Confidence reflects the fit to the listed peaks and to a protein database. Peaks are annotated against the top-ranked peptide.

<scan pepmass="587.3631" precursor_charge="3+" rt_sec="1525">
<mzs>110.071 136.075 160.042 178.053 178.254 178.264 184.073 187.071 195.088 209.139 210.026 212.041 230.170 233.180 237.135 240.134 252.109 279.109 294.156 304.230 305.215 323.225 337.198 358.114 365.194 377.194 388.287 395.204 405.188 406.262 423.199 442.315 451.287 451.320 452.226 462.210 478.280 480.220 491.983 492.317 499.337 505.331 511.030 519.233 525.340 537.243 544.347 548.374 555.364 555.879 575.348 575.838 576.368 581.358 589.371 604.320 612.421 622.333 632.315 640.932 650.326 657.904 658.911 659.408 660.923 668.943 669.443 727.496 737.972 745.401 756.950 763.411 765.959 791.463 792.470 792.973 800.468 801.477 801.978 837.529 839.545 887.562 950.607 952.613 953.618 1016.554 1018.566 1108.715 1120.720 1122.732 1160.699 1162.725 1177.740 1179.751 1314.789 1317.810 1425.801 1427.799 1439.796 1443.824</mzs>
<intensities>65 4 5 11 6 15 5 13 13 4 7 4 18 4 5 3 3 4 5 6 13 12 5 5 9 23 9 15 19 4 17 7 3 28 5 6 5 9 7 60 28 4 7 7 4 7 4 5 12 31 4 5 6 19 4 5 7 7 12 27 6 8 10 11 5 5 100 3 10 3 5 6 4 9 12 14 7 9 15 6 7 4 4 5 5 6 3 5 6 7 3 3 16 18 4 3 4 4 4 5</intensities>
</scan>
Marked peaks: 451.32 -> y1, 442.32 -> y2++, 499.34 -> y3++, 555.88 -> y4++, 612.42 -> y5++, 640.93 -> y6++, 669.44 -> y7++, 737.97 -> y8++, 492.32 -> y8+++, 525.34 -> y9+++, 544.35 -> y10+++, 187.07 -> b2, 423.20 -> b4, 480.22 -> b5, 537.24 -> b6, 650.33 -> b7, 763.41 -> b8, 660.92 -> y7-NH3++, 405.19 -> b4-H2O, 462.21 -> b5-H2O, 519.23 -> b6-H2O, 632.32 -> b7-H2O, 745.40 -> b8-H2O, 395.20 -> a4, 452.23 -> a5, 622.33 -> a7, 581.36 -> precursor-H2O+++, 195.09 -> internal HG, 209.14 -> internal VH-CO, 237.14 -> internal VH, 252.11 -> internal HGG, 294.16 -> internal GVH, 365.19 -> internal HGGL, 110.07 -> imm. H, 305.22 -> tag ion
Leading candidate: EGVHGGLINK(+304.21)K(+304.21) - near certain
Modifications: a TMTpro tag on K10 and a TMTpro tag on K11
Formula: C66[13C]14H136N18[15N]4O21
Monoisotopic mass: 1759.0601 Da
Precursor error: +4.2 ppm
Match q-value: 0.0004
Protein match: Profilin-1 (Pfn1, P62962)
Precursor neutral mass: 1759.067 Da
Stretches of unproven order: none

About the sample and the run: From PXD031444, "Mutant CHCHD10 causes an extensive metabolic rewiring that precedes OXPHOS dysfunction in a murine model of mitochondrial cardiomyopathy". Taxonomy: Mus musculus. Sample details: material: heart. The protein sample was treated with trypsin for digestion. The spectra come from Orbitrap Fusion Lumos, and fragmentation was by HCD.